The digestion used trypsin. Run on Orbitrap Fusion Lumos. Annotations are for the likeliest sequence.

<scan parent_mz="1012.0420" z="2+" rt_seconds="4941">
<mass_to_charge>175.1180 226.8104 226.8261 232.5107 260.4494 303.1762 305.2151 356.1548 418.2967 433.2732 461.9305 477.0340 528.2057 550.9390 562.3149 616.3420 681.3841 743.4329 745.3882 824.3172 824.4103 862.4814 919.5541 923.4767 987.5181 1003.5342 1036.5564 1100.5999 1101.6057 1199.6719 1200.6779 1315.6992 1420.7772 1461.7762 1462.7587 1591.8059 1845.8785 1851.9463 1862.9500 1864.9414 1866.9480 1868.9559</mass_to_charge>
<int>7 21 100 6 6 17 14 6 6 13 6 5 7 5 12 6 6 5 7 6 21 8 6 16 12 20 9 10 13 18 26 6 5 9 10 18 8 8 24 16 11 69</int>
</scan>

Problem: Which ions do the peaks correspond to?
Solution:
175.1180: y1 +R
303.1762: y2 +Q
616.3420: y5 +ALE
987.5181: y9
1100.5999: y10 +I
1199.6719: y11 +V
1461.7762: y13 +FD
433.2732: b1 +[TMTpro]-Q
562.3149: b2 +E
824.4103: b4 +FD
923.4767: b5 +V
1036.5564: b6 +I
681.3841: a3
1003.5342: precursor-NH3++
305.2151: tag ion
1101.6057: y10 isotope
1200.6779: y11 isotope

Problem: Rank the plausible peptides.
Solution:
1) [TMTpro]-QEFDVIGTVNALEQR 99%

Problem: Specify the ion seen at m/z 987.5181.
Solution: m/z 987.5181 is assigned as y9, that is, the last 9 residues (GTVNALEQR), charge 1+.